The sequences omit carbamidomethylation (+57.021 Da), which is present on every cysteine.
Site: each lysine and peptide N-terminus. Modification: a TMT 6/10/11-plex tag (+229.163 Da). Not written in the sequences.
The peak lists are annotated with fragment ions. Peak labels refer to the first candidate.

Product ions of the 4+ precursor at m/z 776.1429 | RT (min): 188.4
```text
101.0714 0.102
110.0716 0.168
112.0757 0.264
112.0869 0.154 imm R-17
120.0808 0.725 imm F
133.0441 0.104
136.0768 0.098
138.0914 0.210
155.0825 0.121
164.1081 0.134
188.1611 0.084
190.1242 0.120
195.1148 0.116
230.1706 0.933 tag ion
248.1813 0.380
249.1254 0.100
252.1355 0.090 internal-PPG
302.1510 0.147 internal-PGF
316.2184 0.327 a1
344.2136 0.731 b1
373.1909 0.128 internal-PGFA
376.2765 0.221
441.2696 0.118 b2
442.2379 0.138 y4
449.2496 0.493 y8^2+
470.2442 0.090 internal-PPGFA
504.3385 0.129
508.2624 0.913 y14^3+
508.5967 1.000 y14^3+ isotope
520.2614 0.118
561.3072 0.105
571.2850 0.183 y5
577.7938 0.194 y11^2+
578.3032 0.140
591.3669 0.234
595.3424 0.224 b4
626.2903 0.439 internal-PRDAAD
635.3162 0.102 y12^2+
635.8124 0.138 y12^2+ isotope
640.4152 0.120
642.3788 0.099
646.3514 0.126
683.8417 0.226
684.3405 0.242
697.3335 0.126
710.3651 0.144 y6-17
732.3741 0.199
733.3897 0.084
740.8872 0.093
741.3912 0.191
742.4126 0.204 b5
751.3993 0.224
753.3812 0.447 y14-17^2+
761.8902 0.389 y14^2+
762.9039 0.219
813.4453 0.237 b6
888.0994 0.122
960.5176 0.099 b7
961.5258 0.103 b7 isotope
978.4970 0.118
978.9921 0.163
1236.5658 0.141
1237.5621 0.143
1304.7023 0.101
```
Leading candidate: NPPGFAFVEFEDPRDAADAVRELD[Dehydrated]GR [very low, 35%]
Measured neutral mass: 3100.542 Da

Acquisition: The sample comes from Mus musculus. 4xS1m aptamer RNA affinity pulldown from cryomilled lysates, RNase A elution, reduction/alkylation, trypsin digestion, C18 desalting, TMT 6plex labelling; nano-UPLC C18 180 min gradient, Orbitrap Elite data-dependent top-15 HCD. The sample: strain: C3H/10T1/2; material: cell lysate; extract: 4xS1m aptamer RNA pulldown, RNase A eluate. Digestion enzyme: trypsin. Mass spectrometer LTQ Orbitrap Elite, fragmentation HCD.